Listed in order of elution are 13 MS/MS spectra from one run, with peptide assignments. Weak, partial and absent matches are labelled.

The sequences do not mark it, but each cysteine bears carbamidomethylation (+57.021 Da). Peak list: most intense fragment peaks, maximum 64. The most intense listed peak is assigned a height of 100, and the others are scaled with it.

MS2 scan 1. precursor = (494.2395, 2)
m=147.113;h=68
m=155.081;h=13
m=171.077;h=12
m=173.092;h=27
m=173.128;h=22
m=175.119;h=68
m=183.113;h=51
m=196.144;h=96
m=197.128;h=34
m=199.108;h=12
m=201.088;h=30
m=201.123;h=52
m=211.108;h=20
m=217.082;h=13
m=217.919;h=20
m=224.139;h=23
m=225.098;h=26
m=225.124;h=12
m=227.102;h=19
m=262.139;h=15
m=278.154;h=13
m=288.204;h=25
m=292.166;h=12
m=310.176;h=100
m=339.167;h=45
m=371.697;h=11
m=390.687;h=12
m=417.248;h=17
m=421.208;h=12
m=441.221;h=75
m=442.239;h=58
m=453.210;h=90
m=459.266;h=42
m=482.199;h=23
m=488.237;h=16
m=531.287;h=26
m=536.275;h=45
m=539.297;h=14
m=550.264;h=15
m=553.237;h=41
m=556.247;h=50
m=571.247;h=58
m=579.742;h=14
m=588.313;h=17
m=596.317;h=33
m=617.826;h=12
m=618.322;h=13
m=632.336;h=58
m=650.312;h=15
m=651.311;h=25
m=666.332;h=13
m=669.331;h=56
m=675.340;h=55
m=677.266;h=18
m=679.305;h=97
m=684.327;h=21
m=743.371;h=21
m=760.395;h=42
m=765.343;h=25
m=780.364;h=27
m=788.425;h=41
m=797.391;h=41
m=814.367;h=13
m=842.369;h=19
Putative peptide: TEEPNLER
Probability correct: 0.30
Explained peaks: 175.119 y1 | 571.247 b5 | 553.237 b5-H2O | 531.287 y4 | 684.327 b6 | 417.248 y3
Probably co-isolated: HSSTSALQLDHER, charge 3, m/z 494.24; its peaks: 225.098 b2 | 441.221 y3 | 556.247 y4 | 669.331 y5 | 797.391 y6

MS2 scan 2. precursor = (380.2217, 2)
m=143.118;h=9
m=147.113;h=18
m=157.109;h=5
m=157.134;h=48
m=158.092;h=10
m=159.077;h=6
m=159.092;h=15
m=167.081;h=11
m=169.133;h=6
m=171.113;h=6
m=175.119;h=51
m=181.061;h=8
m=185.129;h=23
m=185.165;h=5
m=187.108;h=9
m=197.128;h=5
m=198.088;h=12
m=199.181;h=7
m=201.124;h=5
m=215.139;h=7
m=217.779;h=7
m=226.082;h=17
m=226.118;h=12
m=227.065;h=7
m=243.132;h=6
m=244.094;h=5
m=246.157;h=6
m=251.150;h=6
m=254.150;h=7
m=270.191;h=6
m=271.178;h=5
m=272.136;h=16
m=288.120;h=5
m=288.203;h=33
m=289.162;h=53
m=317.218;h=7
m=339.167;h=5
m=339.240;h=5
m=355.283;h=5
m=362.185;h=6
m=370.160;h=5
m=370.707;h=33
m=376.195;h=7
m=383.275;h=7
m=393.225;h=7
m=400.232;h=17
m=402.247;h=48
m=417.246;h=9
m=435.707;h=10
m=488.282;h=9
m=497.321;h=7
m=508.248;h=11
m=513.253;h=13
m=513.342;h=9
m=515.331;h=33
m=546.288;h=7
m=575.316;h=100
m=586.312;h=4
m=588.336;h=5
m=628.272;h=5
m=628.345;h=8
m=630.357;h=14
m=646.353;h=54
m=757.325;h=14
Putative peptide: LASAELR
Probability correct: 0.95
Explained peaks: 575.316 y5 | 646.353 y6 | 175.119 y1 | 157.134 a2 | 288.203 y2 | 185.129 b2 | 158.092 y1-NH3 | 488.282 y4 | 417.246 y3 | 628.345 y6-H2O | 254.150 b3-H2O | 270.191 y2-H2O | 157.109 y1-H2O | 288.120 internal SAE | 271.178 y2-NH3

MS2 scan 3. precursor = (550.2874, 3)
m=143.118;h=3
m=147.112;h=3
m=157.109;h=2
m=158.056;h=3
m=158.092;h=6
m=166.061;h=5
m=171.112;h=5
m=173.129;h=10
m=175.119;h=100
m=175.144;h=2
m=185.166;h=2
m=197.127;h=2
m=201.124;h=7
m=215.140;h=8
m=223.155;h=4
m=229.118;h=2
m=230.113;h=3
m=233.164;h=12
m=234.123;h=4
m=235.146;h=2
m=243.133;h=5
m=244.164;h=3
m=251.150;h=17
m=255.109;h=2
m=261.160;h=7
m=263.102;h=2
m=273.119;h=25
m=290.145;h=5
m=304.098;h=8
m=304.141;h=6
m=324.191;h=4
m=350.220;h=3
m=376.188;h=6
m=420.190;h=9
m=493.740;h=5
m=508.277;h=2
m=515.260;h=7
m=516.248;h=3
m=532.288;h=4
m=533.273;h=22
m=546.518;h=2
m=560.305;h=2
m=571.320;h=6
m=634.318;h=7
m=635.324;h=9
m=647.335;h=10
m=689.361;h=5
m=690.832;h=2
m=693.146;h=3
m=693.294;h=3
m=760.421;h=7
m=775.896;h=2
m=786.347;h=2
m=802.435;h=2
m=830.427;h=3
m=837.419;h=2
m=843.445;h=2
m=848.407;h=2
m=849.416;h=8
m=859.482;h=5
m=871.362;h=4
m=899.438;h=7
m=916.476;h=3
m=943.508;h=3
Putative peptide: unidentified

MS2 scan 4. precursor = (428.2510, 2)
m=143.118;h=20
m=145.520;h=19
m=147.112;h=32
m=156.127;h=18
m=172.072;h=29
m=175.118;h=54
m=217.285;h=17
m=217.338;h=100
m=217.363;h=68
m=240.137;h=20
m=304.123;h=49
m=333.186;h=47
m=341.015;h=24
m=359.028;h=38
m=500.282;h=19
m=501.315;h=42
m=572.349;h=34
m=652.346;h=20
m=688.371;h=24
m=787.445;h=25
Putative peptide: unidentified

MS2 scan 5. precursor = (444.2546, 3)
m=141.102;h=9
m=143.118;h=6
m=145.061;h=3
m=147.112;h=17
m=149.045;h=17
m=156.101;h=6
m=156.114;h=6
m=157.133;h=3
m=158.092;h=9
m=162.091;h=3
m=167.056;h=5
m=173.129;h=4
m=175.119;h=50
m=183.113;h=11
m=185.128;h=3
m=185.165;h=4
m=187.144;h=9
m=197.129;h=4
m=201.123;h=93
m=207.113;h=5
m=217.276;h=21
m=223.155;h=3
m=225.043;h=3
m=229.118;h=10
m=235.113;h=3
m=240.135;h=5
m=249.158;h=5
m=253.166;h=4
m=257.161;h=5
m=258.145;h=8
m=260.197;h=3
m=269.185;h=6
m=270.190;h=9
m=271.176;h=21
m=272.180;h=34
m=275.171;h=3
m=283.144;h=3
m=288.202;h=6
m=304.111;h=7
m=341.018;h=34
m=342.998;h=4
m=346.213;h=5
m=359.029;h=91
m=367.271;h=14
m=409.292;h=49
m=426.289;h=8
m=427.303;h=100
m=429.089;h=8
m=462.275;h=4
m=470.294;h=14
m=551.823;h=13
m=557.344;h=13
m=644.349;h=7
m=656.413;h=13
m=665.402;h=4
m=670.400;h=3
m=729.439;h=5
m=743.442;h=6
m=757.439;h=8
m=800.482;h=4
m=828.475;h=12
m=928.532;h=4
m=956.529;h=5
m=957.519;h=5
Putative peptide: DLYIRPNIAQK
Probability correct: 0.85
Explained peaks: 201.123 a2 | 147.112 y1 | 470.294 y8++ | 551.823 y9++ | 229.118 b2 | 258.145 y2-NH3 | 644.349 b5-NH3 | 257.161 y2-H2O | 346.213 y3 | 275.171 y2 | 670.400 y6

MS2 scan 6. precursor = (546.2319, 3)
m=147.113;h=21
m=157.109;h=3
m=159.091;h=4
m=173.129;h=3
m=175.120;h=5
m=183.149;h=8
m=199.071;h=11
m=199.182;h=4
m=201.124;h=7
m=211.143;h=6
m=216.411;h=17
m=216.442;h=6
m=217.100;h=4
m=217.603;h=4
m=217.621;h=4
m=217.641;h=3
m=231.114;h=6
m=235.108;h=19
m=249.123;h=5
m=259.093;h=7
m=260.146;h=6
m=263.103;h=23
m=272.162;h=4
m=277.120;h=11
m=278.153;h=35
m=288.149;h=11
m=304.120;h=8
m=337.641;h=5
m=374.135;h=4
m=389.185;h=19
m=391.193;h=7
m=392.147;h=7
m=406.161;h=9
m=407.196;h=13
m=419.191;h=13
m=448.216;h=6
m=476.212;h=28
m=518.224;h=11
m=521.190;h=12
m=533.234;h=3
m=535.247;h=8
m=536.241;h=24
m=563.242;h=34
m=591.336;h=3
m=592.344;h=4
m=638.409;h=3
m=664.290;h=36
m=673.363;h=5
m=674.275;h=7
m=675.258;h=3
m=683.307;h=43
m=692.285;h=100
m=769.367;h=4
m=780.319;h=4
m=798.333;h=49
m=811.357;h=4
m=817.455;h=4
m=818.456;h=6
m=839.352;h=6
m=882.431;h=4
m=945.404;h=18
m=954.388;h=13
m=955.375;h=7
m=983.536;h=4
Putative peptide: RMMGSEFDFEEMK
Probability correct: 0.99
Explained peaks: 692.285 b6 | 798.333 y6 | 683.307 y5 | 664.290 a6 | 278.153 y2 | 563.242 b5 | 476.212 b4 | 536.241 y4 | 263.103 internal FD | 147.113 y1 | 389.185 y3-H2O | 235.108 internal FD-CO | 945.404 y7 | 954.388 b8 | 407.196 y3 | 419.191 b3 | 521.190 internal DFEE | 518.224 y4-H2O | 277.120 internal EF | 288.149 b2 | 406.161 internal FEE | 535.247 a5 | 259.093 internal EE | 392.147 internal EFD | 674.275 b6-H2O | 391.193 a3 | 839.352 b7 | 448.216 a4 | 249.123 internal EF-CO | 337.641 b6-H2O++ | 780.319 y6-H2O | 374.135 internal EFD-H2O | 811.357 a7 | 675.258 b6-NH3

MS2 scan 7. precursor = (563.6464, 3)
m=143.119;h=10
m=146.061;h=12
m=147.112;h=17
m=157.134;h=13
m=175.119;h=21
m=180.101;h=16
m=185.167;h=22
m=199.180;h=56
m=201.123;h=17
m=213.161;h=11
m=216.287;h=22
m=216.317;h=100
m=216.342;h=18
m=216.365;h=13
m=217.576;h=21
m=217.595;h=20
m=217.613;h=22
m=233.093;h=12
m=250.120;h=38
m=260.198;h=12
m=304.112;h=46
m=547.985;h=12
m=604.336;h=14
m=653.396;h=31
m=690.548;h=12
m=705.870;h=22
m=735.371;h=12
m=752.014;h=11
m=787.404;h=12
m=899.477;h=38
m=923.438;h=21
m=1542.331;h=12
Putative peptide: NKLPSLITSMETVGAK
Probability correct: 0.90
Explained peaks: 653.396 b6 | 923.438 y9 | 201.123 y2-NH3 | 147.112 y1 | 604.336 y6 | 735.371 y7

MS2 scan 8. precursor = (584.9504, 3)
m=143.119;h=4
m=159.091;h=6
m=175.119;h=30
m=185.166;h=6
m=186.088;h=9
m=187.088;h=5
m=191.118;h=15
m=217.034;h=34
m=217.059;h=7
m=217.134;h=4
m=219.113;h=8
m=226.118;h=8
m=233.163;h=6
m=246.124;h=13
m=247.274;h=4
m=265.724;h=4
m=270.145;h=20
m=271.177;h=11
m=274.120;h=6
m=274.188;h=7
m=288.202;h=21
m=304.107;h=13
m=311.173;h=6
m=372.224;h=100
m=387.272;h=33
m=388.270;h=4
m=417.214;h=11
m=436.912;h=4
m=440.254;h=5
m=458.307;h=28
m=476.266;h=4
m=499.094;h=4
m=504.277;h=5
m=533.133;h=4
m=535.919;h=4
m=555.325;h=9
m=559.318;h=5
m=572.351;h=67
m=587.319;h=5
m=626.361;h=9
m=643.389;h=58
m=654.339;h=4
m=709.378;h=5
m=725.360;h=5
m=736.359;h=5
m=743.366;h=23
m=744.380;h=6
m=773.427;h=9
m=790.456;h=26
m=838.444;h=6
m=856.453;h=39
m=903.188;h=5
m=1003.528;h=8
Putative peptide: no peptide assigned

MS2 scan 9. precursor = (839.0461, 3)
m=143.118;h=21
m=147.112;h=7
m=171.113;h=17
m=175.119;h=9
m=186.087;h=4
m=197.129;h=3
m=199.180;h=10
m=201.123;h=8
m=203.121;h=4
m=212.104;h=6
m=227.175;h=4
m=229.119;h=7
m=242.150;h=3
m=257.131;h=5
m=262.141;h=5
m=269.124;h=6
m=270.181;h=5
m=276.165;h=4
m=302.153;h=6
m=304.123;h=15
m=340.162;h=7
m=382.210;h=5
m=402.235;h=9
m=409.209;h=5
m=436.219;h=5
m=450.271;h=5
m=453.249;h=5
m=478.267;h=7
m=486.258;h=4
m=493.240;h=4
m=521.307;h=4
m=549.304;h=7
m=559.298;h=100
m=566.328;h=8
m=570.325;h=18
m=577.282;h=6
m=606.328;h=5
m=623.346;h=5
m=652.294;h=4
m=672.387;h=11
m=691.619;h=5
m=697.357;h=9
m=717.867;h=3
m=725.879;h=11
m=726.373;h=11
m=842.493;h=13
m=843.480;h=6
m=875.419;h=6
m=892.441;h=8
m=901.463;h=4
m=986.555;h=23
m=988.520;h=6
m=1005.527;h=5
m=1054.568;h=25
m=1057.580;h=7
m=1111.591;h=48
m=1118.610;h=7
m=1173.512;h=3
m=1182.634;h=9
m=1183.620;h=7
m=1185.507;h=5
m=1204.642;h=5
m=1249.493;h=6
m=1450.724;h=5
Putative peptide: AVMVSHYIHDLSSEM[Oxidation]FNEFDK
Probability correct: 0.90
Explained peaks: 143.118 a2 | 171.113 b2 | 147.112 y1 | 1249.493 y10 | 302.153 b3 | 577.282 b10++ | 409.209 y3 | 262.141 y2 | 1185.507 y10-CH4SO | 652.294 y5 | 901.463 b8
Probably co-isolated: LLGPNAGPDGLIPWTR, charge 2, m/z 838.96; its peaks: 175.119 y1 | 227.175 b2 | 276.165 y2 | 559.298 y4 | 566.328 b6 | 672.387 y5 | 842.493 y7 | 1054.568 y9 | 1111.591 y10 | 1182.634 y11

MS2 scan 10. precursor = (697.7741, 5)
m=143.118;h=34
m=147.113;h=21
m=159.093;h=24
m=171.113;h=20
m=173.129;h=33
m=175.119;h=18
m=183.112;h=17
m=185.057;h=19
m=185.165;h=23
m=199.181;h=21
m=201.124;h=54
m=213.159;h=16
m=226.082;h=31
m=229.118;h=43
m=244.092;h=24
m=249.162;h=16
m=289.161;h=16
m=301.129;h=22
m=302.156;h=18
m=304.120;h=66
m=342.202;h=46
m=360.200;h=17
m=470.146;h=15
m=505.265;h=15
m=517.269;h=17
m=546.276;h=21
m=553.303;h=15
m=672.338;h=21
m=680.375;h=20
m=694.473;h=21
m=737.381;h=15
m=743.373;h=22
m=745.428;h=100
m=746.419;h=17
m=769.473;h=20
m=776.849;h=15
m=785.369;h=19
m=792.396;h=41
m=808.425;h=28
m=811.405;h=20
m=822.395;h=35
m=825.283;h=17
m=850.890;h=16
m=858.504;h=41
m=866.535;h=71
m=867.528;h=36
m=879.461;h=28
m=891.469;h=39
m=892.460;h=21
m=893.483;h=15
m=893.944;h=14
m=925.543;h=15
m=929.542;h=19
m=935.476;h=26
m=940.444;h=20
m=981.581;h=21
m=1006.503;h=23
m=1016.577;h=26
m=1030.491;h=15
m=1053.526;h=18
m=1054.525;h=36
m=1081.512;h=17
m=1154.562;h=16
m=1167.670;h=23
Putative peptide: no reliable match

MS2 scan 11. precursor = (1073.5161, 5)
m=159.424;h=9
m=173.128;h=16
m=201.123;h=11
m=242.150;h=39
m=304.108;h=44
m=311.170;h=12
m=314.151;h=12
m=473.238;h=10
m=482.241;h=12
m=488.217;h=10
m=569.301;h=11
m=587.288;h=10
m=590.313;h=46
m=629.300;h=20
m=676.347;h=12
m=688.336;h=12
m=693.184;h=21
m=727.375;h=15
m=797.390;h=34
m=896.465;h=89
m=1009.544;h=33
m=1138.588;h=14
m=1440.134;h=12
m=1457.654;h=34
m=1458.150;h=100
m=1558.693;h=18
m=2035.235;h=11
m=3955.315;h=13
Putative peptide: unassigned

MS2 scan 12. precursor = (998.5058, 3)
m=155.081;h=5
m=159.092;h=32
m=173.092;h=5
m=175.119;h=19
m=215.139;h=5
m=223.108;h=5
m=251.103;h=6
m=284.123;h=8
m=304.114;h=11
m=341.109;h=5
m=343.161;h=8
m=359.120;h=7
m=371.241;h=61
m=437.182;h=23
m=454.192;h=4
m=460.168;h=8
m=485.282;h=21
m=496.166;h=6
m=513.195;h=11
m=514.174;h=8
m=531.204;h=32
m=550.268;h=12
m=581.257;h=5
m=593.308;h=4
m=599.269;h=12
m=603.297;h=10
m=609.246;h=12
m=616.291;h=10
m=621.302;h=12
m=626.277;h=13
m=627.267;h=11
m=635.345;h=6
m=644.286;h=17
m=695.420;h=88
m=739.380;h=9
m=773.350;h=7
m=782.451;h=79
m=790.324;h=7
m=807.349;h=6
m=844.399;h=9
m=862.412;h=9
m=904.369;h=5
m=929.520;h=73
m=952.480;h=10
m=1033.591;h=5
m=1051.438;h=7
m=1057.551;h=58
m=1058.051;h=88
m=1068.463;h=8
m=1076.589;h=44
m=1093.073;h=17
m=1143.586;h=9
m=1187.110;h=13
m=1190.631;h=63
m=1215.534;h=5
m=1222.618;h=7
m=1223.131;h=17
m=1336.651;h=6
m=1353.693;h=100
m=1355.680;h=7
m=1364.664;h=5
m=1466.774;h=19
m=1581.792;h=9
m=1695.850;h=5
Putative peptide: SYWLASTAPLPMTPLSEDEIRPYISR
Probability correct: 0.99
Explained peaks: 1058.051 y18++ isotope | 1057.551 y18++ | 159.092 Imm-W | 437.182 b3 | 175.119 y1 | 1093.073 y19++ | 1187.110 y21++ | 621.302 b5 | 550.268 b4 | 603.297 b5-H2O | 952.480 y16++ | 862.412 b8-H2O | 739.380 y12++ | 1143.586 y20++ | 1222.618 y22++ | 251.103 b2 | 635.345 y5 | 223.108 a2 | 1364.664 y11 | 1033.591 y8 | 593.308 a5
Probably co-isolated: ATENDIYNFFSPLNPVR, charge 2, m/z 998.99; its peaks: 173.092 b2 | 371.241 y3 | 485.282 y4 | 531.204 b5 | 644.286 b6 | 695.420 y6 | 782.451 y7 | 807.349 b7 | 929.520 y8 | 1068.463 b9 | 1076.589 y9 | 1190.631 y10 | 1215.534 b10 | 1353.693 y11 | 1466.774 y12 | 1695.850 y14

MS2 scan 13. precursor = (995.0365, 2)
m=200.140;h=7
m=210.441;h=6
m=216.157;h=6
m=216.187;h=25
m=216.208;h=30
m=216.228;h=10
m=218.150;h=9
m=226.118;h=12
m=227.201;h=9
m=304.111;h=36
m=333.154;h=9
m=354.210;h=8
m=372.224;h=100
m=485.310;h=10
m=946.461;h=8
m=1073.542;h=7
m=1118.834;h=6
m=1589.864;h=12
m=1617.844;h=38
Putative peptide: RLLEGMEMIFGQVIPGAK
Probability correct: 0.60
Explained peaks: 372.224 y4 | 1617.844 b14 | 1589.864 a14 | 226.118 internal PGA | 485.310 y5 | 333.154 internal FGQ | 218.150 y2 | 1073.542 b9 | 200.140 y2-H2O

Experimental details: Derived from Bos taurus. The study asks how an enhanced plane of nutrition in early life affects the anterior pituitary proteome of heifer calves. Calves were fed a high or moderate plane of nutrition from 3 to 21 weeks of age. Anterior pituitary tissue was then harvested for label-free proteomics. Conditions of this sample: material: anterior pituitary; treatment: high plane of nutrition; time: 21 weeks of age. Proteins were proteolysed with trypsin. Spectra were recorded on Q Exactive HF using HCD fragmentation.